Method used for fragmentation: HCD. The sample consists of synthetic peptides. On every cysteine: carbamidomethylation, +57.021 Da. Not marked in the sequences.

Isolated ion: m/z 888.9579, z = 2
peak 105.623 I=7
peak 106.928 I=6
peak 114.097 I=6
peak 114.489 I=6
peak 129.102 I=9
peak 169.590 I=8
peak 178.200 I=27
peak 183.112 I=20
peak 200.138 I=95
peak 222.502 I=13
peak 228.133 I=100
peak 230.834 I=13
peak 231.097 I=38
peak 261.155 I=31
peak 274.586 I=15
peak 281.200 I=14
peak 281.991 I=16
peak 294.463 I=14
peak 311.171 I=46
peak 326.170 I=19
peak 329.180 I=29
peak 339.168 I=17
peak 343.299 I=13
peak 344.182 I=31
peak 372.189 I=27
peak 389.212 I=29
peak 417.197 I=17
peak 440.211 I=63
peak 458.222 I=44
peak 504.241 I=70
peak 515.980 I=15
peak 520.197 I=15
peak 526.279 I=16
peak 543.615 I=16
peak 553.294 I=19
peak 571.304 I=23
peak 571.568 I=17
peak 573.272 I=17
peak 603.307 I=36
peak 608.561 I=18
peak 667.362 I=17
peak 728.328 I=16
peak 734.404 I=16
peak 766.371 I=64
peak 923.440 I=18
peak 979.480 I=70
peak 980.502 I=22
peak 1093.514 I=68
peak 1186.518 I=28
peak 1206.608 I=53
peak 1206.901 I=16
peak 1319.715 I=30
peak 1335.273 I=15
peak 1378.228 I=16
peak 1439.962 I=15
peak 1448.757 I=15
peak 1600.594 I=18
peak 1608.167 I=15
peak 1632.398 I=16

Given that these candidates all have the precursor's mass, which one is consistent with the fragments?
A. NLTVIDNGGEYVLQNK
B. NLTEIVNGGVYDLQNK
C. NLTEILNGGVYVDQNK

The peptide is NLTEILNGGVYVDQNK (C).

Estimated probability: 99%
Annotated peaks: 228.133: b2, 200.138: a2, 979.480: y9, 504.241: y4, 1093.514: y10, 766.371: y6, 440.211: b4-H2O, 1206.608: y11, 311.171: b3-H2O, 458.222: b4, 231.097: internal-TE, 603.307: y5, 261.155: y2, 344.182: internal-LTE, 389.212: y3, 329.180: b3, 372.189: y3-NH3, 571.304: b5, 553.294: b5-H2O, 326.170: internal-LTE-H2O, 667.362: b6-NH3, 129.102: y1-H2O